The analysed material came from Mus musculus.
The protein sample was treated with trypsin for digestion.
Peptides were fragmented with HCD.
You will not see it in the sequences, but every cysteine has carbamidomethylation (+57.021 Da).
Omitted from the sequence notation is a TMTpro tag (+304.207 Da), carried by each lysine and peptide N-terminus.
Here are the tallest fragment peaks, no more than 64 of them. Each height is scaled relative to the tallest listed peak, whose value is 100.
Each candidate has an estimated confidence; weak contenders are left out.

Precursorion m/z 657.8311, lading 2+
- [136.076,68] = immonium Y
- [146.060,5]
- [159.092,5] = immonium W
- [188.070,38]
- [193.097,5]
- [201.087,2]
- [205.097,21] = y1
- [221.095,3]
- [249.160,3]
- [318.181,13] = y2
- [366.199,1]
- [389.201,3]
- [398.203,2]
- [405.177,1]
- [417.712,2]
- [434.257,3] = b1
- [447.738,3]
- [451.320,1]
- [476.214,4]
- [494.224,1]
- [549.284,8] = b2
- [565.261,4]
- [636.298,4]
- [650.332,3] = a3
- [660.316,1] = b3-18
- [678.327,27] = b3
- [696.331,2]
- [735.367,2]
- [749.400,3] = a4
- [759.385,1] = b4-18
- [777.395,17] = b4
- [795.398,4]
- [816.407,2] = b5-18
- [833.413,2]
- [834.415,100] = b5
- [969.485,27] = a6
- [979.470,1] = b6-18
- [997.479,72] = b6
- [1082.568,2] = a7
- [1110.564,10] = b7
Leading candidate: EDEVGYIW
Match probability: 98%
Theoretical neutral mass: 1313.6464 Da
Share of listed intensity explained: 81%
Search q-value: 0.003
Source protein: Testican-1 (Spock1, Q62288)
Position in protein: 435-442
Protein's organism: Mus musculus